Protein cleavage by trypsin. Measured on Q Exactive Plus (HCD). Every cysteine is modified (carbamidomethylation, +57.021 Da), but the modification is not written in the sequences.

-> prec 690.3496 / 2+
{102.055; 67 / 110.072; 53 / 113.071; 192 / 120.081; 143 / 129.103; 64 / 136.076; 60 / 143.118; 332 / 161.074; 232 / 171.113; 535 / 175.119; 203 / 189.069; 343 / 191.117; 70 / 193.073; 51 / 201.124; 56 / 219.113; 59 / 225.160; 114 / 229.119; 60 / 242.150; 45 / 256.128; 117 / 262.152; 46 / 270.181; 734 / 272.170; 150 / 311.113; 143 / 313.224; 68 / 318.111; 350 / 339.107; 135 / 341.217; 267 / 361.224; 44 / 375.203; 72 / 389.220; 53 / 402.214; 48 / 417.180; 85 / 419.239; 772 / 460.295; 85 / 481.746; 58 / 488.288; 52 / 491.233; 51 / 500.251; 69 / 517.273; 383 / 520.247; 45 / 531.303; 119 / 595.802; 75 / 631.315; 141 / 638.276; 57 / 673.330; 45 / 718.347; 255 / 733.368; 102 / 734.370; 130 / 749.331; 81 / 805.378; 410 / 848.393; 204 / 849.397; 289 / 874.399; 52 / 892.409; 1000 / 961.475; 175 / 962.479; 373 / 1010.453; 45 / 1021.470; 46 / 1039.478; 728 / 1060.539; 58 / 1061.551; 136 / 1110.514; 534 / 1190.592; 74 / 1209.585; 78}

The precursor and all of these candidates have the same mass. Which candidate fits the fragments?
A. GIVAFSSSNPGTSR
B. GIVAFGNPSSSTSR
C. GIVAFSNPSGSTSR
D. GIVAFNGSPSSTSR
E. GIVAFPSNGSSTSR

The peptide is GIVAFSSSNPGTSR (A). Match counts for b and y ions: 15 for A, 11 for B, 12 for C, 11 for D and 11 for E.

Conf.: 99%
Annotated peaks: y(1) 175.12, y(2) 262.15, y(5) 517.27, y(6) 631.32, y(7) 718.35, y(8) 805.38, y(9) 892.41, y(10) 1039.48, y(10)++ 520.25, y(11) 1110.51, y(12) 1209.59, b(2) 171.11, b(3) 270.18, b(4) 341.22, b(5) 488.29, y(5)-NH3 500.25, y(9)-H2O 874.40, y(10)-H2O 1021.47, a(2) 143.12, a(4) 313.22, internal AF-CO 191.12, internal AF 219.11, internal PGT 256.13, imm. F 120.08